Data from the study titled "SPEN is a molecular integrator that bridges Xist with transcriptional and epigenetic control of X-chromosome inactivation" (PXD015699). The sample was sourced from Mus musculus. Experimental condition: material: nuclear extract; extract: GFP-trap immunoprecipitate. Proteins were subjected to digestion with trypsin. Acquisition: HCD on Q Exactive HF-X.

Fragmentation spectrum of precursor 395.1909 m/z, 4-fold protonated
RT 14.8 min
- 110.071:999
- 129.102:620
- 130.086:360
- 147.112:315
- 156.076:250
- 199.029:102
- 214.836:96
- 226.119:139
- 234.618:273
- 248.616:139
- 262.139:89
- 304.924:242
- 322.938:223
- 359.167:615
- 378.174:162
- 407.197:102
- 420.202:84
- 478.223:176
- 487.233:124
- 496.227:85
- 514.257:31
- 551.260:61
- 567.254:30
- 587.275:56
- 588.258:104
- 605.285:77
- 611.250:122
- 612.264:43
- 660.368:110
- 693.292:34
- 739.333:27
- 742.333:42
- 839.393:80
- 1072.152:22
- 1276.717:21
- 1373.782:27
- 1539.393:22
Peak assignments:
| m/z | ion |
|---|---|
| 147.112 | y1 +K |
| 262.139 | y2 +D |
| 605.285 | y5 +QQS |
| 839.393 | y7 +PH |
| 420.202 | y7^2 |
| 407.197 | y10^3 +HDK |
| 359.167 | b3 +RSD |
| 496.227 | b4 +H |
| 248.616 | b4^2 |
| 611.250 | b5 +D |
| 487.233 | b8^2 +KPH |
| 551.260 | b9^2 +Q |
| 129.102 | y1-18 |
| 130.086 | y1-17 |
| 587.275 | y5-18 |
| 588.258 | y5-17 |
| 693.292 | int PHQQSD |
| 110.071 | imm H |
Rank 1: RSDHDKPHQQSDK
Confidence: 99%
PTMs: none | Formula: C63H100N24O24 | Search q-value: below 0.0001 | Taxon: Mus musculus